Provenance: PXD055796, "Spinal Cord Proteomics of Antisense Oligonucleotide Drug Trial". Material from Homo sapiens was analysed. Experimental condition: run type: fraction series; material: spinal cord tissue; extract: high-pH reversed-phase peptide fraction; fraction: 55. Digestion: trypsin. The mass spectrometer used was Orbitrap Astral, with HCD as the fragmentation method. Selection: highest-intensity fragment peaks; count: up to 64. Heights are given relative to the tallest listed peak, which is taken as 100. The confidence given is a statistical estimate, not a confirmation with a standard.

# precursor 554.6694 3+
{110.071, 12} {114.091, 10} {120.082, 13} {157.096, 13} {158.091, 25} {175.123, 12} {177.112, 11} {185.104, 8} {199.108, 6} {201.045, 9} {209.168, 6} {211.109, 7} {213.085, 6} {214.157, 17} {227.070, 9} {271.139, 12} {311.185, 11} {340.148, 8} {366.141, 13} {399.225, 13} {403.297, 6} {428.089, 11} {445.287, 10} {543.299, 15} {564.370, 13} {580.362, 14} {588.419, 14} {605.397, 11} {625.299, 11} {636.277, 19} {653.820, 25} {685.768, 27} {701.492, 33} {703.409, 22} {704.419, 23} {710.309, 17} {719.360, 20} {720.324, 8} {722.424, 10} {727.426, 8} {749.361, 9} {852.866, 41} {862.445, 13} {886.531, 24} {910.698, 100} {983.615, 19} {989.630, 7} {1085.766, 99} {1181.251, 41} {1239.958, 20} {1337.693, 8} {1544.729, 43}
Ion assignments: 636.277 (y5); 749.361 (y6); 862.445 (y7); 701.492 (b4); 158.091 (y1-NH3)
Suggested sequence: (+304.21)-IAVLVLLNEMSR 0.90
Monoisotopic mass: 1660.9871 Da
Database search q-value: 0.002
From protein: Anaphase-promoting complex subunit 5 (ANAPC5, Q9UJX4)
Species: Homo sapiens